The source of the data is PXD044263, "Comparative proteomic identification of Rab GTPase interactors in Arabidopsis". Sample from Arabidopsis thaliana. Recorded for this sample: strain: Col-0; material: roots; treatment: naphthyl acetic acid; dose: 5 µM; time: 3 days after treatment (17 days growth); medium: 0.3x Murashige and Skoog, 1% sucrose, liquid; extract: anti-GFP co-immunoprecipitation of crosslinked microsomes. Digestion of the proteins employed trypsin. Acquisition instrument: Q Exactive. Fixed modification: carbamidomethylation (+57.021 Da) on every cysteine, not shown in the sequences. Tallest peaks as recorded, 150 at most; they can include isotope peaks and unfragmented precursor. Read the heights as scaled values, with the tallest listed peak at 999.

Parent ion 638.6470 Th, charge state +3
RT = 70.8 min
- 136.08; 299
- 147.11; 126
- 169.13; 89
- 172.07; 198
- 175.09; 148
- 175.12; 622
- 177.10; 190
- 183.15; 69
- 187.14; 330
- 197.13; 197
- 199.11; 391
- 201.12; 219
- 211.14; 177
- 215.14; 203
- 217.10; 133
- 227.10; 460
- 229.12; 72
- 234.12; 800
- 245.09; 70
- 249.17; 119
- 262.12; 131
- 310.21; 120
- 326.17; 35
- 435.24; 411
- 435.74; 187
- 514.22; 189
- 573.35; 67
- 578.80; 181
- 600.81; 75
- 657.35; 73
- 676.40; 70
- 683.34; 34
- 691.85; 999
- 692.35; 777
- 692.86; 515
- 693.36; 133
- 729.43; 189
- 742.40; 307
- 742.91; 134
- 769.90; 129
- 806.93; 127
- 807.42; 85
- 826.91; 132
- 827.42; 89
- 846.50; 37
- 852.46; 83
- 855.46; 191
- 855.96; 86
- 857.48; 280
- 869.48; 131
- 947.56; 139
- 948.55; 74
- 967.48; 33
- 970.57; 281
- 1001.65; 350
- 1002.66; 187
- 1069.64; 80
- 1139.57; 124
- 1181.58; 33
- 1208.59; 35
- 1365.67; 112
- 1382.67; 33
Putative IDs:
  NFNGVPETADMFFLRR - 0.90
Mods: none
Chemical formula: C86H128N24O24S
Monoisotopic mass: 1912.9254 Da
Intensity explained: 43%
Backbone bonds with an ion: 6 of 15
Observed mass: 1912.919 Da
Fragment ions:
  175.12 y1
  234.12 a2
  245.09 b2-17
  262.12 b2
  326.17 int(VPE)
  435.24 y6^2
  435.74 y6^2+i
  514.22 int(PETAD)
  578.80 y9^2
  683.34 y11-17^2
  691.85 y11^2
  692.35 y11^2+i
  769.90 y13^2
  826.91 y14^2
  827.42 y14^2+i
  852.46 y6-17
  869.48 y6
  967.48 y7-17
  1139.57 y9-17
  1365.67 y11-17